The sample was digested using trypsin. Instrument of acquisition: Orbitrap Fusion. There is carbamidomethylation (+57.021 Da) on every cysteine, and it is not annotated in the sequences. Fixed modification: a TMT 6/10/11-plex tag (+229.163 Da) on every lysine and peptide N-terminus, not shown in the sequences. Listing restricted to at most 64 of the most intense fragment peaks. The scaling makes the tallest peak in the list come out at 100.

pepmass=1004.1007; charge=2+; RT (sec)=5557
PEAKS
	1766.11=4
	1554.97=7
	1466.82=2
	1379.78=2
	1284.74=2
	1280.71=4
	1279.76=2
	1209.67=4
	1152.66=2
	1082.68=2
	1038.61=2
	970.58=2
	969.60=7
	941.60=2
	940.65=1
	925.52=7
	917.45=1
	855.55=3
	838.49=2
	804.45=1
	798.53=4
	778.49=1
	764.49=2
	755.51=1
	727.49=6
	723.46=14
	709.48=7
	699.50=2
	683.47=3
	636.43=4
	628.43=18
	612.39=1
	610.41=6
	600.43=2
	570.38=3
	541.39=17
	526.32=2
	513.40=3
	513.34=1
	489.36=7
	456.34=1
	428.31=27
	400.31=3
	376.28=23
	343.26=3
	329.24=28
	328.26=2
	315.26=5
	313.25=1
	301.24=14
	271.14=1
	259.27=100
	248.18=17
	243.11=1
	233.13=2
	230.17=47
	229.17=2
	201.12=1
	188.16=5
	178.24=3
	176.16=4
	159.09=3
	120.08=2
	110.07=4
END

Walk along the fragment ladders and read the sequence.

The precursor has m/z 1004.1007 and charge 2+, which gives a neutral mass of 2006.187 Da.

For the y series, read from the C-terminus and start from water plus a proton (19.018):
y1 376.28: +357.26 = K(+229.16)
y2 489.36: +113.08 = L/I
y3 636.43: +147.07 = F
y4 723.46: +87.03 = S
y5 838.49: +115.03 = D
y6 925.52: +87.03 = S
y7 1038.61: +113.09 = L/I
y8 1152.66: +114.05 = N
y9 1209.67: +57.01 = G
y10 1280.71: +71.04 = A
y11 1379.78: +99.07 = V
y12 1466.82: +87.04 = S
From the end of the y ladder to the whole peptide (MH+): 540.37 = a stretch that the mass alone does not identify

b series, read from the N-terminus, starting from a proton (1.007):
b1 329.24: +328.23 = V with the terminal +229.16
b2 428.31: +99.07 = V
b3 541.39: +113.08 = L/I
b4 628.43: +87.04 = S
b5 727.49: +99.06 = V
b6 798.53: +71.04 = A
b7 855.55: +57.02 = G
b8 969.60: +114.05 = N
b9 1082.68: +113.08 = L/I
b11 1284.74: +202.06 = a mass that would fit A + M, or D + S

The match is the peptide VVISVAGNISDSFIK. Its calculated mass is 2006.182 Da. The masses do not tell L from I, so that choice is not read from the ladders.

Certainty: almost certain
Interpreted peaks: 120.08 = immonium F; 201.12 = internal IS; 230.17 = cleaved tag; 243.11 = internal AGN; 301.24 = a1; 329.24 = b1; 376.28 = y1; 400.31 = a2; 428.31 = b2; 489.36 = y2; 513.40 = a3; 541.39 = b3; 600.43 = a4; 610.41 = b4-H2O; 628.43 = b4; 636.43 = y3; 699.50 = a5; 709.48 = b5-H2O; 723.46 = y4; 727.49 = b5; 798.53 = b6; 838.49 = y5; 855.55 = b7; 925.52 = y6; 941.60 = a8; 969.60 = b8; 1038.61 = y7; 1082.68 = b9; 1152.66 = y8; 1209.67 = y9; 1280.71 = y10; 1284.74 = b11; 1379.78 = y11; 1466.82 = y12